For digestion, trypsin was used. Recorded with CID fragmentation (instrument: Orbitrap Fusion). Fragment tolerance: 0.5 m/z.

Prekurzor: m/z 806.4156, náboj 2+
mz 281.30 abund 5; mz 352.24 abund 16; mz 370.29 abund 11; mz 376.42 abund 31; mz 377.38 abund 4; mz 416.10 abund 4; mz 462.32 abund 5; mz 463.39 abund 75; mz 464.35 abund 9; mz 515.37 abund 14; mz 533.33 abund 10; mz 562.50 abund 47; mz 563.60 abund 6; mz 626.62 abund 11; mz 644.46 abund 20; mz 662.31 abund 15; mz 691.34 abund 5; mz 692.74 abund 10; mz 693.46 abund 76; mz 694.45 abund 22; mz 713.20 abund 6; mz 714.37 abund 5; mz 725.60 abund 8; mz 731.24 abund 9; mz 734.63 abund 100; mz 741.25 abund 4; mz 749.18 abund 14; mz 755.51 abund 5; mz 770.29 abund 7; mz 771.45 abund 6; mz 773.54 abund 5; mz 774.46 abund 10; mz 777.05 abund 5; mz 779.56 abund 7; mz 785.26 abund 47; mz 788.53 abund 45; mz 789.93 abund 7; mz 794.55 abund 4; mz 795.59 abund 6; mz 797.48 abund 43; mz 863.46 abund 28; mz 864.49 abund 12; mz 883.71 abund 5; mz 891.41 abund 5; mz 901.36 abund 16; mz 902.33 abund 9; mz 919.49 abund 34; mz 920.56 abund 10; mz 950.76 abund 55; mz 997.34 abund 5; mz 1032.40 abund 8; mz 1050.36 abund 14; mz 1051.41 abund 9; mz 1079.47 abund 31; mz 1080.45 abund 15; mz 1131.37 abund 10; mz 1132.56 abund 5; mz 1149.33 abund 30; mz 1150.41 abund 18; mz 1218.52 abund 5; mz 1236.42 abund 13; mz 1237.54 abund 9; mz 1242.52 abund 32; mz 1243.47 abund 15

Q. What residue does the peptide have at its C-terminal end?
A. Lysine (K)

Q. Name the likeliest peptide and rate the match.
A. SGPGAYESGIMVSK[TMT6plex] [99%]

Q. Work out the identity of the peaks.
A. 734.63 [y12²⁺] | 693.46 [y4] | 463.39 [y2] | 950.76 [y7] | 562.50 [y3] | 797.48 [p-H2O²⁺] | 919.49 [b10] | 1242.52 [y9] | 1079.47 [y8] | 376.42 [y1] | 1149.33 [b12] | 863.46 [y6] | 694.45 [y4+i] | 1150.41 [b12+i] | 352.24 [b5-H2O] | 901.36 [b10-H2O] | 1080.45 [y8+i] | 1243.47 [y9+i] | 662.31 [b7] | 749.18 [b8] | 1050.36 [b11] | 515.37 [b6-H2O] | 1236.42 [b13] | 864.49 [y6+i] | 370.29 [b5] | 920.56 [b10+i] | 533.33 [b6] | 731.24 [b8-H2O] | 902.33 [b10-H2O+i] | 464.35 [y2+i] | 1237.54 [b13+i] | 1051.41 [b11+i] | 1032.40 [b11-H2O] | 563.60 [y3+i] | 281.30 [b4-H2O] | 891.41 [a10] | 1218.52 [b13-H2O] | 377.38 [y1+i]

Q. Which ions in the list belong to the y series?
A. y1, y2, y3, y4, y6, y7, y8, y9 and y12.

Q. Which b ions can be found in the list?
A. b5, b6, b7, b8, b10, b11, b12 and b13.

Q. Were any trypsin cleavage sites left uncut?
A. No site was missed.